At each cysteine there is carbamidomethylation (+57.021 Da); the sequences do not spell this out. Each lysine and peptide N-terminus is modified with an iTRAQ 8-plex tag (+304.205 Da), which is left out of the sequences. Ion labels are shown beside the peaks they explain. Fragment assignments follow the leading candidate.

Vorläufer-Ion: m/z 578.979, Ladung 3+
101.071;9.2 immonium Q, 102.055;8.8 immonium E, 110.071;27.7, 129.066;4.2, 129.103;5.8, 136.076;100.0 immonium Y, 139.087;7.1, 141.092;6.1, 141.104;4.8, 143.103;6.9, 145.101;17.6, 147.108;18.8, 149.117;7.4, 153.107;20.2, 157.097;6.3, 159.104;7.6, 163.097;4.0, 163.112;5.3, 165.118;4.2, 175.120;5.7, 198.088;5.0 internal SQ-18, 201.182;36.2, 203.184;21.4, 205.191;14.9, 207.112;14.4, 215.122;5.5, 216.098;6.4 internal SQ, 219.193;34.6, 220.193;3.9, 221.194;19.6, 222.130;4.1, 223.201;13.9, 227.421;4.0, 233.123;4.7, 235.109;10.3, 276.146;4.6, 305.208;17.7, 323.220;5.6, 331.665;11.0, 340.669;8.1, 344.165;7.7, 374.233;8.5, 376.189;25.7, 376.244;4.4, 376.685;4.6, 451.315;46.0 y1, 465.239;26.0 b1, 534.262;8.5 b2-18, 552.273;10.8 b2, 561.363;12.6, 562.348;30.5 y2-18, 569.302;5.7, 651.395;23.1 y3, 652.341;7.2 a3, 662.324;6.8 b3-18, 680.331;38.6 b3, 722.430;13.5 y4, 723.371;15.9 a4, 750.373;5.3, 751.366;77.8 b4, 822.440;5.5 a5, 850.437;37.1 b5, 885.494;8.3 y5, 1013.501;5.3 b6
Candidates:
- CSQAVYAAEK (confident, 99%)
Formula: C61[13C]14H123N19[15N]2O23S
Protein match: Cysteine and glycine-rich protein 1 (CSRP1, A0A8C2R4C2)
Neutral mass: 1733.915 Da
Order taken from the database: A8-E9

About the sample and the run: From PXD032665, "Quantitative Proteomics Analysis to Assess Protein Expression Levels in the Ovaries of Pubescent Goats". This one is from Capra hircus. The sample: strain: Anhui white goat; material: ovary; itraq mix: prepubertal and pubertal ovaries. The proteins were cleaved with trypsin. Tandem mass spectra were obtained on Q Exactive HF.